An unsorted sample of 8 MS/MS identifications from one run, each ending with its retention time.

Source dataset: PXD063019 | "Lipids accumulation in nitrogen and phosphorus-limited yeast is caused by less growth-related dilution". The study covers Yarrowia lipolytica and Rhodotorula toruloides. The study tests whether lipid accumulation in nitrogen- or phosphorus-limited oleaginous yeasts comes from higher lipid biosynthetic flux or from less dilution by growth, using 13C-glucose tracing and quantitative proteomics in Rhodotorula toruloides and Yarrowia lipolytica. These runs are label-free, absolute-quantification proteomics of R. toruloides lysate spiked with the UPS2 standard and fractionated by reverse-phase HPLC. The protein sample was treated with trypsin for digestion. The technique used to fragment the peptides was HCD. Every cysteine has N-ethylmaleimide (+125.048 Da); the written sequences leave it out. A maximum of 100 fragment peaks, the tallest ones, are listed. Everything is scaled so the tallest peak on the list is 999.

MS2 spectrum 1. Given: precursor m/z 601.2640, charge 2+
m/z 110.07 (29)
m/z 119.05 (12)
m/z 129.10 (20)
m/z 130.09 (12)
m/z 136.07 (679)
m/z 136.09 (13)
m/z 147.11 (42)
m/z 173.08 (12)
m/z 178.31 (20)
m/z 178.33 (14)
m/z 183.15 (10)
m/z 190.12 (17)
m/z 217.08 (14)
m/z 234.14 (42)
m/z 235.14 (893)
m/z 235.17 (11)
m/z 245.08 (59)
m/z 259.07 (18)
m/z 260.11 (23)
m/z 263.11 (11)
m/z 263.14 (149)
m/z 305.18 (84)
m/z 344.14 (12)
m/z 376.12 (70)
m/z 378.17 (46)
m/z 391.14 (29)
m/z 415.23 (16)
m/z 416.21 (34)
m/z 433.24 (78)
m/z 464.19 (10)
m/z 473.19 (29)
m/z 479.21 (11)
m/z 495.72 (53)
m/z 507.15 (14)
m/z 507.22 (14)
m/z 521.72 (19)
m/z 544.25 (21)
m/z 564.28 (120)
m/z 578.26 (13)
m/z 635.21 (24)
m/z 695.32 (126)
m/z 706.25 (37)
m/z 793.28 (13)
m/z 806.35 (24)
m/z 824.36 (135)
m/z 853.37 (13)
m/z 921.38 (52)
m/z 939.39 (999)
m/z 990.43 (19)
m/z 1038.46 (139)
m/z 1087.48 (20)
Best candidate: YVDEMMQASK
Reliability: almost certain, 99%
Marked peaks:
y1+	147.11
y2+	234.14
y3+	305.18
y4+	433.24
y5+	564.28
y6+	695.32
y7+	824.36
y8+	939.39
y9+	1038.46
b2+	263.14
b3+	378.17
y1-H2O+	129.10
y1-NH3+	130.09
y4-H2O+	415.23
y4-NH3+	416.21
y7-H2O+	806.35
y8-H2O+	921.38
a2+	235.14
int DE-CO	217.08
int DE	245.08
int MQ	260.11
int VDE	344.14
int DEM	376.12
int MMQ	391.14
imm. Y	136.07
Retention time: 35.3 min

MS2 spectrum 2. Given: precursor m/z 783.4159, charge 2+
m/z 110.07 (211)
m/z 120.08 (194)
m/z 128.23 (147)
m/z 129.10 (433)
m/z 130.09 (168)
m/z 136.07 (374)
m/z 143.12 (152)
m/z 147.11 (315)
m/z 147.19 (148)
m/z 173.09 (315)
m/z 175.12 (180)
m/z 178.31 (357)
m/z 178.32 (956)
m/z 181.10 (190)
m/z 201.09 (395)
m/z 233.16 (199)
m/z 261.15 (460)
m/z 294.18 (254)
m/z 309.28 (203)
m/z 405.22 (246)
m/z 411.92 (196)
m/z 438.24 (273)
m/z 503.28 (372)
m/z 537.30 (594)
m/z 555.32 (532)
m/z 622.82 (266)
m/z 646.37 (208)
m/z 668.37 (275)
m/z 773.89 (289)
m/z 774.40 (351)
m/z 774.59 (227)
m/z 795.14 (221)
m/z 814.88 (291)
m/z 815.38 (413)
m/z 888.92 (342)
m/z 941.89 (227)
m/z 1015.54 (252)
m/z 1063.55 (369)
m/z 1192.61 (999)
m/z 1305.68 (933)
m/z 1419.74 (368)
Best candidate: (pyro)-QPLTQQLRDEINK
Reliability: almost certain, 99%
Marked peaks:
y1+	147.11
y2+	261.15
y4+	503.28
y6+	774.40
y8+	1015.54
y10++	622.82
b9+	1063.55
b10+	1192.61
b11+	1305.68
b12+	1419.74
y1-H2O+	129.10
y1-NH3+	130.09
a2+	181.10
a3+	294.18
Retention time: 60.6 min

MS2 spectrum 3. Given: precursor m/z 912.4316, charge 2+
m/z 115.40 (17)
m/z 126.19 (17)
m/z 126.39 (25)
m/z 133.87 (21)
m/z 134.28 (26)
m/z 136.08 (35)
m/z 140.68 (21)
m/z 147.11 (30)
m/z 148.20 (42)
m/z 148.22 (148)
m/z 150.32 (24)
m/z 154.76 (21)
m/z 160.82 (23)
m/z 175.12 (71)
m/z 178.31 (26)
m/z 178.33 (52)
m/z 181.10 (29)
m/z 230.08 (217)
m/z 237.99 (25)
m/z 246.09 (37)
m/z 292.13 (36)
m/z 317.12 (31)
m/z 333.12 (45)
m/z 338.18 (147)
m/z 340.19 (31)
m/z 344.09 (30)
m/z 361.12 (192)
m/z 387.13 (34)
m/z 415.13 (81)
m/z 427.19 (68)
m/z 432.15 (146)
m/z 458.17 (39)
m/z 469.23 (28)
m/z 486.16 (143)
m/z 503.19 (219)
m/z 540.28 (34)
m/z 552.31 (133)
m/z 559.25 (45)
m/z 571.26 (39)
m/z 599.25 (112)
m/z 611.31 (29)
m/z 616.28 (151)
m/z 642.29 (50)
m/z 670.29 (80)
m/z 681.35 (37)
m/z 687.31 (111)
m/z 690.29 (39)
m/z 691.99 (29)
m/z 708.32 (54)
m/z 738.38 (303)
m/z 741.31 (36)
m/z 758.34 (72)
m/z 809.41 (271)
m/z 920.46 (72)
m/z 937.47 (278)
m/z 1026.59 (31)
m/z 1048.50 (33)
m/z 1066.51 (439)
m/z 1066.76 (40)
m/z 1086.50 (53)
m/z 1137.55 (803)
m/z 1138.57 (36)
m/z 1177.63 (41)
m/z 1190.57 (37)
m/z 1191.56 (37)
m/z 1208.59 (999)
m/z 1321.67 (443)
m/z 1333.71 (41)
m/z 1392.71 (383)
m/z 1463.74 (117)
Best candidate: DNMAALAAEQAGETIYR
Reliability: almost certain, 98%
Marked peaks:
y1+	175.12
y2+	338.18
y4+	552.31
y5+	681.35
y6+	738.38
y7+	809.41
y8+	937.47
y9+	1066.51
y10+	1137.55
y11+	1208.59
y12+	1321.67
y13+	1392.71
y14+	1463.74
b2+	230.08
b3+	361.12
b4+	432.15
b5+	503.19
b6+	616.28
b7+	687.31
y9-H2O+	1048.50
y11-H2O+	1190.57
y11-NH3+	1191.56
b3-NH3+	344.09
b4-NH3+	415.13
b5-NH3+	486.16
b6-NH3+	599.25
b7-NH3+	670.29
b8-NH3+	741.31
a3+	333.12
int NM	246.09
imm. Y	136.08
Retention time: 66.7 min

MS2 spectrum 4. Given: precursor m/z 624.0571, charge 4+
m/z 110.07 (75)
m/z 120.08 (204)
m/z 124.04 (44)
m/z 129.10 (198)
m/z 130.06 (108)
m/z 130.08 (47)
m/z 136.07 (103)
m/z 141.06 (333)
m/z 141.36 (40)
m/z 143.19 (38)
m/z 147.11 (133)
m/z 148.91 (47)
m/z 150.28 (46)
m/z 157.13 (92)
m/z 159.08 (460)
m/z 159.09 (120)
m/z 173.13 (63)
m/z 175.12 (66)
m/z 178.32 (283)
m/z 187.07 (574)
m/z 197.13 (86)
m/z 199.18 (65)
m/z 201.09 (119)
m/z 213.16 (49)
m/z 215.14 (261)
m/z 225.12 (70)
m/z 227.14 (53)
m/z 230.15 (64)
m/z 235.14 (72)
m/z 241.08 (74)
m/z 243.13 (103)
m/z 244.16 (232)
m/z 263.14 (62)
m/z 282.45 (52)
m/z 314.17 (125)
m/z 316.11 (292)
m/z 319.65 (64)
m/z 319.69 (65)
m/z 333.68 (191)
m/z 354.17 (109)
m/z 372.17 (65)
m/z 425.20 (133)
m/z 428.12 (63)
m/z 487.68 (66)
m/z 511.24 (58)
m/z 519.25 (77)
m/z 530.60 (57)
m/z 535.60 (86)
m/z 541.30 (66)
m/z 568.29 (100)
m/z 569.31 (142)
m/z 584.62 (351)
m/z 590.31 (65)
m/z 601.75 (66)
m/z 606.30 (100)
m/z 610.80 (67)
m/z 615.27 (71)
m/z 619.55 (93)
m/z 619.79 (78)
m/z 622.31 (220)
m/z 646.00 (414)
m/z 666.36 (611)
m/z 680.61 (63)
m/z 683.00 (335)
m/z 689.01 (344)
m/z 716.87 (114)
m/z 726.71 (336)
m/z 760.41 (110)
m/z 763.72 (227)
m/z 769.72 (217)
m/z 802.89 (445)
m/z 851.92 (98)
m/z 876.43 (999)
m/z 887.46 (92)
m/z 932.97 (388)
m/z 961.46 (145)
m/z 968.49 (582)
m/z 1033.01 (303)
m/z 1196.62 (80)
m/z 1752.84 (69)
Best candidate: GEELEALFGDHVDWTKPPPMPK
Reliability: almost certain, 99%
Marked peaks:
y1+	147.11
y2+	244.16
y5+	569.31
y6+	666.36
y6++	333.68
y9++	541.30
y10+	1196.62
y12++	716.87
y14++	802.89
y14+++	535.60
y15++	876.43
y15+++	584.62
y16++	932.97
y16+++	622.31
y17++	968.49
y17+++	646.00
y18++	1033.01
y18+++	689.01
y19+++	726.71
y20+++	769.72
b2+	187.07
b3+	316.11
y1-H2O+	129.10
y1-NH3+	130.08
y2-NH3+	227.14
y10-NH3++	590.31
a2+	159.08
precursor-H2O++++	619.55
precursor-NH3++++	619.79
int EA	201.09
int EL-CO	215.14
int EL-H2O	225.12
int TK	230.15
int EL	243.13
int LEA	314.17
int EEL-H2O	354.17
int EEL	372.17
imm. H	110.07
imm. F	120.08
imm. W	159.09
Retention time: 79.4 min

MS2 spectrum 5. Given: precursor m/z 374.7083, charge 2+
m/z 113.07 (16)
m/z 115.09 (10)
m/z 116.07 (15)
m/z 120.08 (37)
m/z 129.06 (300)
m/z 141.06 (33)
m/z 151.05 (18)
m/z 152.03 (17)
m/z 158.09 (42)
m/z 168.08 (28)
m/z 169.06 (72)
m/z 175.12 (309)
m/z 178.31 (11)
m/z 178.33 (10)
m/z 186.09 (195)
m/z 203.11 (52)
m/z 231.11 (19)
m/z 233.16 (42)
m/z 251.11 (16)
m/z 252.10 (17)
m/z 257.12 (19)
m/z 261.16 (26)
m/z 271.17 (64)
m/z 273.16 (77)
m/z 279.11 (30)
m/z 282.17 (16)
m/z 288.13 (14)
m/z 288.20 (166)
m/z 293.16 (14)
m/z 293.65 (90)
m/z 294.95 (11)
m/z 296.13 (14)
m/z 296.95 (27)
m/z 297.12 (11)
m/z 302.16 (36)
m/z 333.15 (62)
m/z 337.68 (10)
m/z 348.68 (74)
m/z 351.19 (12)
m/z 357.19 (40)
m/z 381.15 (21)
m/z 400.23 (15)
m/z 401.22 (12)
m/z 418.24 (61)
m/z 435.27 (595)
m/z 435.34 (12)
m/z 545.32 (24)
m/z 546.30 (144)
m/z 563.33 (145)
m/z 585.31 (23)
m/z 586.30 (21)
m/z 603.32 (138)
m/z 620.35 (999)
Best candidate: GAGQFLR
Reliability: almost certain, 99%
Marked peaks:
y1+	175.12
y2+	288.20
y3+	435.27
y4+	563.33
y4++	282.17
y5+	620.35
b2+	129.06
b3+	186.09
y2-NH3+	271.17
y3-NH3+	418.24
y4-H2O+	545.32
y4-NH3+	546.30
y5-NH3+	603.32
y5-NH3++	302.16
y6-NH3++	337.68
b3-H2O+	168.08
b4-H2O+	296.13
b4-NH3+	297.12
a3+	158.09
int FL-CO	233.16
int AGQ	257.12
int FL	261.16
int GQF	333.15
imm. F	120.08
Retention time: 32.3 min

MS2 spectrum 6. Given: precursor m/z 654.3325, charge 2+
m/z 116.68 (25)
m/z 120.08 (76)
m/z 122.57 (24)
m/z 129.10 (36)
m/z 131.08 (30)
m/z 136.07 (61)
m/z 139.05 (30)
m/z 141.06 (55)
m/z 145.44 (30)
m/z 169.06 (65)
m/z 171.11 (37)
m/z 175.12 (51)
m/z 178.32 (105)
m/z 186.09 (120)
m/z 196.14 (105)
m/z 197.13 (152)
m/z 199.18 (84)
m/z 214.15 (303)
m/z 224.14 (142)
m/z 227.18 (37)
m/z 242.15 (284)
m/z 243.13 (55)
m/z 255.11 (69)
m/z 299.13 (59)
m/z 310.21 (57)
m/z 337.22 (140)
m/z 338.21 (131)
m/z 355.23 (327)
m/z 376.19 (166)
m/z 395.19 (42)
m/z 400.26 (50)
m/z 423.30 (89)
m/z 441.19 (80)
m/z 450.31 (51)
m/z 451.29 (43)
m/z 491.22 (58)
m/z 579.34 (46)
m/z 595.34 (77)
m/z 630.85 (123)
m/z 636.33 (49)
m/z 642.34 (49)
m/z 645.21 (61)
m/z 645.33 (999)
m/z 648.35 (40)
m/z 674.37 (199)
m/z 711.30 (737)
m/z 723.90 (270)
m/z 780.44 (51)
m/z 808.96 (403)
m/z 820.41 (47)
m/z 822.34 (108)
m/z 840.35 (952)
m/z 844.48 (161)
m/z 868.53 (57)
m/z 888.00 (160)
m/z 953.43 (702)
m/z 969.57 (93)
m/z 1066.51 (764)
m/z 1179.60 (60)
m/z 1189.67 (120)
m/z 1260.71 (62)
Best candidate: QLLIEGYDSNR
Reliability: almost certain, 99%
Marked peaks:
y1+	175.12
y3+	376.19
y4+	491.22
y6+	711.30
y7+	840.35
y8+	953.43
y9+	1066.51
y10+	1179.60
b2+	242.15
b3+	355.23
y7-H2O+	822.34
b2-H2O+	224.14
b3-H2O+	337.22
b3-NH3+	338.21
b4-H2O+	450.31
b4-NH3+	451.29
b5-H2O+	579.34
a2+	214.15
precursor-H2O++	645.33
int LL-CO	199.18
int LL	227.18
int IE	243.13
imm. Y	136.07
Further peaks fit a co-eluting peptide: ANSAGIVSAGYTQALRPGVK/3 at m/z 654.02, with b2+ 186.09, y4+ 400.26, y8+ 868.53, y11+ 1189.67, y12+ 1260.71
Retention time: 50.8 min

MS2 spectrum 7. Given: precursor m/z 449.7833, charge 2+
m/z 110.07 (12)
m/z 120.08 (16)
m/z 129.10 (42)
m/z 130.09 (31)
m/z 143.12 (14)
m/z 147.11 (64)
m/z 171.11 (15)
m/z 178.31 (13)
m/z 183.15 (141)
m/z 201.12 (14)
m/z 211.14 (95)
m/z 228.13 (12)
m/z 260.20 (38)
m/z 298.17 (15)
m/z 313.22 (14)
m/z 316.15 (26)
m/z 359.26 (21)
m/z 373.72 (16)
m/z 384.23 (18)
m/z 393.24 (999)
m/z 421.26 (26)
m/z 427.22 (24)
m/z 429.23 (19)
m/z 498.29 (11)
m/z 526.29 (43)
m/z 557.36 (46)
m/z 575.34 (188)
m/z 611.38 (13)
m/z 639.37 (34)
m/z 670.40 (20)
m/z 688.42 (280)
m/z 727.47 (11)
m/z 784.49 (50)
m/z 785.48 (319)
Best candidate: LPLSEVLK
Reliability: almost certain, 99%
Marked peaks:
y1+	147.11
y2+	260.20
y3+	359.26
y5+	575.34
y6+	688.42
y7+	785.48
y7++	393.24
b2+	211.14
b6+	639.37
y1-H2O+	129.10
y1-NH3+	130.09
y7-H2O++	384.23
a2+	183.15
a6+	611.38
int LS	201.12
int PLS	298.17
int SEV	316.15
int PLSE	427.22
int LSEV	429.23
int PLSEV	526.29
Retention time: 60.2 min

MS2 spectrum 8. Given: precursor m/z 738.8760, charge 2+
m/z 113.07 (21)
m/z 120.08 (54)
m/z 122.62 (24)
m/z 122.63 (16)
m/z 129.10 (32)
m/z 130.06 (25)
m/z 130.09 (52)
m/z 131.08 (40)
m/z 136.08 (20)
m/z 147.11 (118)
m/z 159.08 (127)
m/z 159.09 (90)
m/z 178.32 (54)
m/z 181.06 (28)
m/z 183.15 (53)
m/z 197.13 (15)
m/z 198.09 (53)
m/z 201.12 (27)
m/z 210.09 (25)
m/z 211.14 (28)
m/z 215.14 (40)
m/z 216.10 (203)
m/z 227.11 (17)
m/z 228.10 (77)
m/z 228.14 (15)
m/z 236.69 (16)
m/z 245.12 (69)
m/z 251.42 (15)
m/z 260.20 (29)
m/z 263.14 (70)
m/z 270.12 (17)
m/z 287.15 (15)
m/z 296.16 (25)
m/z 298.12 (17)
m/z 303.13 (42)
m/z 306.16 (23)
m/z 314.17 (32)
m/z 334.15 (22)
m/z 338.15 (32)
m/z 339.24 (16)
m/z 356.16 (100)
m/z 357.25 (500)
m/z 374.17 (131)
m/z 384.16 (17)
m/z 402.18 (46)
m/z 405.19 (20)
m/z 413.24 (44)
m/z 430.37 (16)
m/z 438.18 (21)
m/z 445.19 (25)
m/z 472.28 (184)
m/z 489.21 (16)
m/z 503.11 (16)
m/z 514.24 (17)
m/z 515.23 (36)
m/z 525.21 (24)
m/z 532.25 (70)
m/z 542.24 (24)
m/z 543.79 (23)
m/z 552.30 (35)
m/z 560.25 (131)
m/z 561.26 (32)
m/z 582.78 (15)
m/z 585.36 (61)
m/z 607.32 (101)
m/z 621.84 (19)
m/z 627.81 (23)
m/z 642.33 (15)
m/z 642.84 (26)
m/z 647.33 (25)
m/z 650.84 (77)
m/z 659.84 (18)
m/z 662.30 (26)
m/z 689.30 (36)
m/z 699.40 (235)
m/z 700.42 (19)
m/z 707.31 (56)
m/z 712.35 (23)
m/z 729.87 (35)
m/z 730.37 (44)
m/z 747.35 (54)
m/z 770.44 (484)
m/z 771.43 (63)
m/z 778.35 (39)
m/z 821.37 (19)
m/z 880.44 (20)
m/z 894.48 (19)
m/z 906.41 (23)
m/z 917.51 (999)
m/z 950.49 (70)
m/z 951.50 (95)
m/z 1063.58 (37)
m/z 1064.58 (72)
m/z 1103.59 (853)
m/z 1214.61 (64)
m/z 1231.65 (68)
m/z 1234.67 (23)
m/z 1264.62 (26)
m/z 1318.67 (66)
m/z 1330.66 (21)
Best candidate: ASSQWFANLDPIK
Reliability: almost certain, 99%
Marked peaks:
y1+	147.11
y2+	260.20
y3+	357.25
y4+	472.28
y5+	585.36
y6+	699.40
y7+	770.44
y8+	917.51
y9+	1103.59
y9++	552.30
y10+	1231.65
y11+	1318.67
y11++	659.84
b2+	159.08
b4+	374.17
b5+	560.25
b6+	707.31
b7+	778.35
y1-H2O+	129.10
y1-NH3+	130.09
y3-H2O+	339.24
y9-NH3++	543.79
y10-NH3+	1214.61
y10-H2O++	607.32
y11-H2O++	650.84
b3-H2O+	228.10
b4-H2O+	356.16
b5-H2O+	542.24
b6-H2O+	689.30
a2+	131.08
a5+	532.25
precursor-H2O++	729.87
precursor-NH3++	730.37
int PI-CO	183.15
int SQ-H2O	198.09
int PI	211.14
int SQ	216.10
int NL	228.14
int SSQ	303.13
int WF-CO	306.16
int WF	334.15
int SQW-H2O	384.16
int SQW	402.18
int WFA	405.19
int SSQW	489.21
imm. F	120.08
imm. W	159.09
Retention time: 78.9 min